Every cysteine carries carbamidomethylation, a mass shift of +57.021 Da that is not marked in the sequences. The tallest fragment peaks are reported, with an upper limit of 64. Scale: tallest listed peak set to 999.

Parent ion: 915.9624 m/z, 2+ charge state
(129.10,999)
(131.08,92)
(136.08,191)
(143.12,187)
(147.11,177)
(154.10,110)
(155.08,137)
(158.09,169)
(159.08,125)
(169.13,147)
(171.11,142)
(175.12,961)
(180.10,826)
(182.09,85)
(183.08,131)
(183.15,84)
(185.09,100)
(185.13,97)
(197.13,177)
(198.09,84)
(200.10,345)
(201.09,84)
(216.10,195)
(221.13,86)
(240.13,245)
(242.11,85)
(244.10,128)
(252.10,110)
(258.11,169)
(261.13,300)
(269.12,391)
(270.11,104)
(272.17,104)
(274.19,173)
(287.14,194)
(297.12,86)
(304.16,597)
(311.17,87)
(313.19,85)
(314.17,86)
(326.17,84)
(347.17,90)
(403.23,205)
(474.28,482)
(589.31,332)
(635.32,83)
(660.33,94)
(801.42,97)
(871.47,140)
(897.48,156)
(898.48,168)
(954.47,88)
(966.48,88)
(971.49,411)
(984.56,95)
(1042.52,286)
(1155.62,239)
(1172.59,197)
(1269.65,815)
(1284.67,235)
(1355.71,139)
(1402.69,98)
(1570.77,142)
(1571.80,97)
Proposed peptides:
1) LM(ox)SQAELAGPLDDWLR - 99%
Monoisotopic mass: 1829.8982 Da | Error: +6.6 ppm | Intensity explained: 35% | Bonds covered: 9 of 15 | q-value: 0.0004 | Species: Chlamydomonas reinhardtii | Observed mass: 1829.910 Da
Interpreted peaks:
158.09 y1-17
175.12 y1
197.13 b2-64
261.13 b2
269.12 SQA-18 internal
287.14 SQA internal
314.17 AEL internal
326.17 PLD internal
474.28 y3
589.31 y4
954.47 y8-17
971.49 y8
1042.52 y9
1155.62 y10
1284.67 y11
1355.71 y12
1570.77 y14

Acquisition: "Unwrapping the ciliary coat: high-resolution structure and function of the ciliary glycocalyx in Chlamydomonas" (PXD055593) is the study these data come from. Sample source (organism): Chlamydomonas reinhardtii. Sample conditions: strain: M32; genotype: wild type; material: isolated cilia. The proteins underwent trypsin digestion. The instrument in this experiment was Q Exactive HF; ions were fragmented by HCD.